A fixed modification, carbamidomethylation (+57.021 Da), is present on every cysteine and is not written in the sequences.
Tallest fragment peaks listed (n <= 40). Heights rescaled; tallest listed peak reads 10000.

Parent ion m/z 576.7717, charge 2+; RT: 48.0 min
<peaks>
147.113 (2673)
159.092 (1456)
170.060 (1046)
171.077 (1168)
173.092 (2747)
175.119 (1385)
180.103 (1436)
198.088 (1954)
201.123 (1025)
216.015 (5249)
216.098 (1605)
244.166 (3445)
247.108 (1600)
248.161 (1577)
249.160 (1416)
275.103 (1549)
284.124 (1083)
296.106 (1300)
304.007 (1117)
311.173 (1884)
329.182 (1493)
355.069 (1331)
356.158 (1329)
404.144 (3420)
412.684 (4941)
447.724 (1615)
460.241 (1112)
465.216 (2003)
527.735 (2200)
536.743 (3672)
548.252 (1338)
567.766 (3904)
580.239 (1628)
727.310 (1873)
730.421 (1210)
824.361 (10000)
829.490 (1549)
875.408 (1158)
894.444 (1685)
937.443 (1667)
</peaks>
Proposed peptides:
* QSLPFDTCGK | almost certain, 99%
Formula: C49H77N13O17S
Theoretical neutral mass: 1151.5281 Da
Precursor error: +0.6 ppm
Bonds covered: 6 of 9
Protein: Elongator complex protein 1 (ELP1, E1BBQ3)
Protein's organism: Bos taurus
Peak identities:
- y1+, 147.113
- y4+, 465.216
- y5+, 580.239
- y6+, 727.310
- y7+, 824.361
- y7++, 412.684
- y8+, 937.443
- b2+, 216.098
- b3+, 329.182
- b2-H2O+, 198.088
- b3-H2O+, 311.173
- p-H2O++, 567.766
- internal-SL, 201.123

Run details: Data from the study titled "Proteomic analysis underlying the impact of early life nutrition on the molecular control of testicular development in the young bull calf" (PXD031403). Biological source: Bos taurus. The sample: material: testes parenchyma. Digest: trypsin. Data were collected with HCD fragmentation on Q Exactive.